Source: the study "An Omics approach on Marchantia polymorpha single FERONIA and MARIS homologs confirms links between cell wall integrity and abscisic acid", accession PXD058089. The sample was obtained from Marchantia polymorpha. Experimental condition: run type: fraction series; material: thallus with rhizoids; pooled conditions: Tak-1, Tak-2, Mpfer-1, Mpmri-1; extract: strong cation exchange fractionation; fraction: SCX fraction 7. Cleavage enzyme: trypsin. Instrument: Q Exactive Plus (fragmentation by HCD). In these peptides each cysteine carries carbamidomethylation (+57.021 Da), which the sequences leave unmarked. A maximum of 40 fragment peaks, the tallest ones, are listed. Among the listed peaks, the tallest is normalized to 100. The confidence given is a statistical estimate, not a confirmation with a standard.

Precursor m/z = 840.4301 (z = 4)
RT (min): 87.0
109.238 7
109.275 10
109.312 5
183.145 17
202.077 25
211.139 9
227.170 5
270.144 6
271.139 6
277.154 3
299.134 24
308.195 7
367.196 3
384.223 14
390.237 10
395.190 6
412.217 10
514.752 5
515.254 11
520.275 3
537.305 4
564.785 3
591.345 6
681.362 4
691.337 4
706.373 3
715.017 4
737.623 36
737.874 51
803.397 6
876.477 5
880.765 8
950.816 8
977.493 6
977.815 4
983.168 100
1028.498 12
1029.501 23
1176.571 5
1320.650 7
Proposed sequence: SNPLPPLPDQVFVRPDEDLTHDAVDTTLTR
Match confidence: 0.90
Not ruled out: none found
Mods: none | Theoretical neutral mass: 3357.6841 Da | Share of listed intensity explained: 43% | Backbone bonds with an ion: 8 of 29 | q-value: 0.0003 | Observed mass: 3357.691 Da | Order not fixed by the main ion series: S1-P3, P6-L7, P8-T20, H21-D22, A23-V24, T26-R30
Annotated peaks: y(26)+++ at 983.168, b(3) at 299.134, a(4) at 384.223, b(4) at 412.217, y(25)+++ at 950.816, y(23)+++ at 880.765, int PLP at 308.195, y(23)++ at 1320.650, a(3) at 271.139, b(4)-NH3 at 395.190, y(5) at 591.345, y(8) at 876.477, int PPLPD at 520.275, y(10)++ at 564.785, y(6) at 706.373